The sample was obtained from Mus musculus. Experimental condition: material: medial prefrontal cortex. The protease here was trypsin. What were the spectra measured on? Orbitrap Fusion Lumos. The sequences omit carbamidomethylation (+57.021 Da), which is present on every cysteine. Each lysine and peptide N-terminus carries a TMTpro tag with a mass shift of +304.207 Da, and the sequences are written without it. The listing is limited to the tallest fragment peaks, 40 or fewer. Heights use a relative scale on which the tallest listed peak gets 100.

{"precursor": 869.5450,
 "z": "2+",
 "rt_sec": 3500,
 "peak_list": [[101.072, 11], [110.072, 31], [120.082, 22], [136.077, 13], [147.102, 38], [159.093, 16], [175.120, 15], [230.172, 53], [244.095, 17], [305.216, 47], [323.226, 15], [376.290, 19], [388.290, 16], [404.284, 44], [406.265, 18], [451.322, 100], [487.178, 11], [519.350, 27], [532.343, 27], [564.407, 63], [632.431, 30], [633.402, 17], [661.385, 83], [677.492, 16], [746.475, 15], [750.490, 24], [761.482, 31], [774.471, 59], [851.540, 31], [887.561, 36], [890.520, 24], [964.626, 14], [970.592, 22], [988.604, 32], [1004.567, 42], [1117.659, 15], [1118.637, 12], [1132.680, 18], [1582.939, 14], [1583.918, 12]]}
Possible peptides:
1. VQEIITWLK, 0.99
Mass error: +3.9 ppm | Intensity explained: 56% | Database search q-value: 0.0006 | From protein: 5'-3' exoribonuclease 1 (Xrn1, P97789) | Residues: 1027-1035 | Order taken from the database: none
Peak labels: 451.322 y1 +K | 564.407 y2 +L | 750.490 y3 +W | 851.540 y4 +T | 964.626 y5 +I | 404.284 b1 +V | 532.343 b2 +Q | 661.385 b3 +E | 774.471 b4 +I | 887.561 b5 +I | 988.604 b6 +T | 970.592 b6-H2O | 376.290 a1 | 746.475 a4 | 101.072 immonium Q | 159.093 immonium W | 305.216 cleaved tag